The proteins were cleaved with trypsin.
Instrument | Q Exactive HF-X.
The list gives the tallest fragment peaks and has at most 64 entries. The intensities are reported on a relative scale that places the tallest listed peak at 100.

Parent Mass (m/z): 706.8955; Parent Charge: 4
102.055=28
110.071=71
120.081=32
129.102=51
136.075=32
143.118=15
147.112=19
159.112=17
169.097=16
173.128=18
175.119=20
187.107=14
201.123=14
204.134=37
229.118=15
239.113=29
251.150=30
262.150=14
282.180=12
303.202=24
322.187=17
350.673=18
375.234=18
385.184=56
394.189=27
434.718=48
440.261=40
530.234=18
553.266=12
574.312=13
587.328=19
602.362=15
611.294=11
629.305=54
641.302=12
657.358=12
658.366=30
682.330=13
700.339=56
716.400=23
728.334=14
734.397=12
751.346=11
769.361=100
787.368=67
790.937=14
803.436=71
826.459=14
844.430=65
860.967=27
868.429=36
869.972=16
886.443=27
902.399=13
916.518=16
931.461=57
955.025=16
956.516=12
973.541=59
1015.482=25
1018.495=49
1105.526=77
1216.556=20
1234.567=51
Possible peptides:
1. LHALAAHTFLHTPGLASLGLSNNLLSR, confident, 99%
Modified residues: none | Formula: C127H206N38O35 | Precursor mass error: +0.7 ppm | Bonds covered: 15 of 26 | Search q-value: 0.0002 | Neutral mass: 2823.553 Da | Order taken from the database: L1-H2, L4-T12, P13-G14, N23-L24
Annotated peaks:
102.055=28 "unknown"
110.071=71 "immonium H"
120.081=32 "immonium F"
129.102=51 "unknown"
136.075=32 "unknown"
143.118=15 "unknown"
147.112=19 "unknown"
159.112=17 "unknown"
169.097=16 "unknown"
173.128=18 "unknown"
175.119=20 "y1"
187.107=14 "unknown"
201.123=14 "unknown"
204.134=37 "unknown"
229.118=15 "unknown"
239.113=29 "unknown"
251.150=30 "b2"
262.150=14 "y2"
282.180=12 "unknown"
303.202=24 "unknown"
322.187=17 "b3"
350.673=18 "unknown"
375.234=18 "y3"
385.184=56 "unknown"
394.189=27 "unknown"
434.718=48 "unknown"
440.261=40 "unknown"
530.234=18 "unknown"
553.266=12 "unknown"
574.312=13 "unknown"
587.328=19 "y11 2+"
602.362=15 "y5"
611.294=11 "unknown"
629.305=54 "unknown"
641.302=12 "unknown"
657.358=12 "b12 2+"
658.366=30 "unknown"
682.330=13 "unknown"
700.339=56 "unknown"
716.400=23 "y6"
728.334=14 "unknown"
734.397=12 "b14 2+"
751.346=11 "unknown"
769.361=100 "unknown"
787.368=67 "unknown"
790.937=14 "b15 2+"
803.436=71 "y7"
826.459=14 "b16 2+"
844.430=65 "unknown"
860.967=27 "b17-H2O 2+"
868.429=36 "unknown"
869.972=16 "b17 2+"
886.443=27 "unknown"
902.399=13 "unknown"
916.518=16 "y8"
931.461=57 "unknown"
955.025=16 "b19 2+"
956.516=12 "y9-NH3"
973.541=59 "y9"
1015.482=25 "unknown"
1018.495=49 "unknown"
1105.526=77 "unknown"
1216.556=20 "unknown"
1234.567=51 "unknown"
Probable second peptide in the scan: HTFSGVASVESSSGEAFHVGK, charge 3, m/z 707.34; its peaks: y1 = 147.112, y2 = 204.134, b2 = 239.113, y3 = 303.202, y4 = 440.261, b5 = 530.234, b6 = 629.305, y6 = 658.366, b7 = 700.339, b8 = 787.368, y8 = 844.430, b9 = 886.443, y9 = 931.461, b10 = 1015.482, y10 = 1018.495, y11 = 1105.526, y12 = 1234.567